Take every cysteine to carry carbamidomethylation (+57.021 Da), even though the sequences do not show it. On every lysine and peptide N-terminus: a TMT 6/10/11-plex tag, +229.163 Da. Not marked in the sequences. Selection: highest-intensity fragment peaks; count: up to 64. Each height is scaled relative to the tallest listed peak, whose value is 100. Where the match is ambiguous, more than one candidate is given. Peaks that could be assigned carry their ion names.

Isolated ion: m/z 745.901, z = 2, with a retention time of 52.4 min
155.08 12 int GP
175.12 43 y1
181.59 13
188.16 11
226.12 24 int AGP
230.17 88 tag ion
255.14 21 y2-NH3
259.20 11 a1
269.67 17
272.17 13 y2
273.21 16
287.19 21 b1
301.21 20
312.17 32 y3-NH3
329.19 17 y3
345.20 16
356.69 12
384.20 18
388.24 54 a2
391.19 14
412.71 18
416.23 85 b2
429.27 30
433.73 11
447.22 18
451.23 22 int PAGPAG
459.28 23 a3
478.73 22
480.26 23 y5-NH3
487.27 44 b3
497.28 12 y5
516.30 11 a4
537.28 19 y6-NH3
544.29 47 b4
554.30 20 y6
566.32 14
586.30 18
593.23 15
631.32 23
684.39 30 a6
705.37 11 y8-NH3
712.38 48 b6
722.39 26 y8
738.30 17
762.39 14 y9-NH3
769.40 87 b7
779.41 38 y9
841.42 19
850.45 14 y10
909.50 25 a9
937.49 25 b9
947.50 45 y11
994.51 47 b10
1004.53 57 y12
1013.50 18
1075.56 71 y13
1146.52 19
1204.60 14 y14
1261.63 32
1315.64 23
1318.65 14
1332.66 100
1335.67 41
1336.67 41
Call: GEAGPAGPAGPAGPR (0.99)
Modified residues: only the fixed ones
Elemental formula: C61[13C]4H104N19[15N]O20
Monoisotopic mass: 1489.7840 Da
Backbone bonds with an ion: 12 of 14
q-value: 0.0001
Organism: Sus scrofa
Measured neutral mass: 1489.787 Da

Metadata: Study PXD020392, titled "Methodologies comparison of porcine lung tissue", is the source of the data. Source organism: Sus scrofa domesticus. Sample conditions: material: lung tissue; tmt mix: control and hydrogen sulfide inhalation lung samples; fraction: fraction 4. The enzyme used for digestion was trypsin. The spectra come from Orbitrap Fusion Lumos, and fragmentation was by HCD.